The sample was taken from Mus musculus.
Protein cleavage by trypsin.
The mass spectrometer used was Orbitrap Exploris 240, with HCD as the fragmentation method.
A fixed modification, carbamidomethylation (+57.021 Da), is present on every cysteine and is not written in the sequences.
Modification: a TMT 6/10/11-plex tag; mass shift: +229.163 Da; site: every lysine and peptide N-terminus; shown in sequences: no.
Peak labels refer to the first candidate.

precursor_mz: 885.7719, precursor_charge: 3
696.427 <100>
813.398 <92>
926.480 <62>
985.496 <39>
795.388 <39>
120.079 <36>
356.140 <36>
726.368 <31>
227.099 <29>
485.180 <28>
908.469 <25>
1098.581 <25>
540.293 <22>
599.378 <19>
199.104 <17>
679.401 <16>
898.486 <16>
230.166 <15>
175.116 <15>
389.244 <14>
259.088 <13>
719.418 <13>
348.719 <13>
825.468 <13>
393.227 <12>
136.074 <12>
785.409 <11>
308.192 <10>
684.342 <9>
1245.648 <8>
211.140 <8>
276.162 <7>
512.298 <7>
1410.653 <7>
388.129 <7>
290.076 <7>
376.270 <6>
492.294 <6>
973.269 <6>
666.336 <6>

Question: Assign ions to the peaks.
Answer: 175.116: y1+ | 276.162: y2+ | 389.244: y3+ | 599.378: y5+ | 696.427: y6+ | 348.719: y6++ | 825.468: y7+ | 985.496: y8+ | 1098.581: y9+ | 1245.648: y10+ | 393.227: b1+ | 540.293: b2+ | 726.368: b3+ | 813.398: b4+ | 926.480: b5+ | 1410.653: b9+ | 679.401: y6-NH3+ | 795.388: b4-H2O+ | 908.469: b5-H2O+ | 512.298: a2+ | 785.409: a4+ | 898.486: a5+ | 199.104: internal PE-CO | 211.140: internal IP | 227.099: internal PE | 259.088: internal EE | 290.076: internal CE | 308.192: internal PPL | 356.140: internal PEE | 388.129: internal EEE | 485.180: internal PEEE | 120.079: immonium F | 136.074: immonium Y | 230.166: cleaved tag

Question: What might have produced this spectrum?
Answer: YFWSIPEEEFLCEPPLITR (confidence 0.99)

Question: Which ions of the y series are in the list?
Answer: y1, y2, y3, y5, y6, y7, y8, y9 and y10.

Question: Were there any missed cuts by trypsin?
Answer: Missed sites: 0.

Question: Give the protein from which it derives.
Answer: Leucine-rich repeat and fibronectin type III domain-containing protein 1 (Lrfn1, Q2WF71), residues 285 to 303; it is shared, with other genes numbering 1.